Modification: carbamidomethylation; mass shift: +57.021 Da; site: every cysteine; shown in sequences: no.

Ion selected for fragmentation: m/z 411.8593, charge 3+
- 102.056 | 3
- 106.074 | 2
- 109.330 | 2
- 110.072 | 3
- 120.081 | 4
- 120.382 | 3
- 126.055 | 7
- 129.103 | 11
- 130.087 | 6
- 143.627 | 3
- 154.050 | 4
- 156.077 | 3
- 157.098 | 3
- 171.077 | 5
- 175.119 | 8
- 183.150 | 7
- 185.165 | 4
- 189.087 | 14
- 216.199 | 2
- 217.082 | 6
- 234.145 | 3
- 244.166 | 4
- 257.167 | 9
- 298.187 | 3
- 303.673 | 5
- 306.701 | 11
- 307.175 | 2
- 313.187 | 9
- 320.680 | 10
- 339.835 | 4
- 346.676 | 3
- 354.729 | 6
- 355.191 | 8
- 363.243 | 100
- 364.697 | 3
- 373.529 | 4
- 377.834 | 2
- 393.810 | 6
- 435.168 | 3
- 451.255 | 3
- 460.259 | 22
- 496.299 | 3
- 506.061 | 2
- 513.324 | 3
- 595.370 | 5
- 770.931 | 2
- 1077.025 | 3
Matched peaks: no ion series assigned
Best candidate: no confident match

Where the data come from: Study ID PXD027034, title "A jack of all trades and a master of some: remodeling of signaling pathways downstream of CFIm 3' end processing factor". The sample originates from Homo sapiens. Experimental condition: material: cultured cells (cell line). Measurements were performed with Q Exactive HF as the instrument.